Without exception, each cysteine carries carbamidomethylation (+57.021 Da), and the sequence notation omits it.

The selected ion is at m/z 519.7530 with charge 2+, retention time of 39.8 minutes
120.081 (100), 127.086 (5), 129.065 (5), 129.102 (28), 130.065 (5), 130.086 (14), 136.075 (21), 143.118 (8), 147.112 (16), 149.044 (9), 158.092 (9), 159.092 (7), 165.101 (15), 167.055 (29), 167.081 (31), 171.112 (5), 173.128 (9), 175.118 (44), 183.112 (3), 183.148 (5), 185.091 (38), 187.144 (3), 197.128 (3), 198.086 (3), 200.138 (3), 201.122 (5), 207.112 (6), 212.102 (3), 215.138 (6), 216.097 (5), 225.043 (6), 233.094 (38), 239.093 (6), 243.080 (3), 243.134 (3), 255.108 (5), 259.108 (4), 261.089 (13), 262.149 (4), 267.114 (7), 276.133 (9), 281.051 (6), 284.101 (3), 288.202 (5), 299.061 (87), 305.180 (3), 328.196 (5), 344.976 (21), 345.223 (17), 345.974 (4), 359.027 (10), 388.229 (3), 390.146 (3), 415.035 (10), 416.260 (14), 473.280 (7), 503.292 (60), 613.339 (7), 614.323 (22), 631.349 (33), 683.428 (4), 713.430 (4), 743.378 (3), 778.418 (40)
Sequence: EMFQSAGIR [high, 99%]
Mods: none
Explained intensity: 49%
Bond coverage: 7 of 8
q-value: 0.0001
Order not shown by the fragments: E1-M2
Fragment annotation:
120.08  immonium F
503.29  y5
175.12  y1
778.42  y7
233.09  a2
631.35  y6
614.32  y6-NH3
345.22  y3
416.26  y4
261.09  b2
158.09  y1-NH3
276.13  internal FQ
143.12  internal GI-CO
613.34  y6-H2O
288.20  y2
328.20  y3-NH3
129.07  internal AG
171.11  internal GI
216.10  internal QS
243.08  b2-H2O
198.09  internal QS-H2O
390.15  b3-H2O

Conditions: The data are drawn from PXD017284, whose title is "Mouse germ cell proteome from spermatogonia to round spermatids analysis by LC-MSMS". Sample origin: Mus musculus. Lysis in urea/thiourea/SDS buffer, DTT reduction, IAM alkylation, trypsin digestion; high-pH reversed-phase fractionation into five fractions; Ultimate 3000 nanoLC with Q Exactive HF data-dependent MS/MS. The sample: material: male germ cells; fraction: fraction 2. Protease for the digest: trypsin. Note that the data were acquired on Q Exactive HF with HCD fragmentation.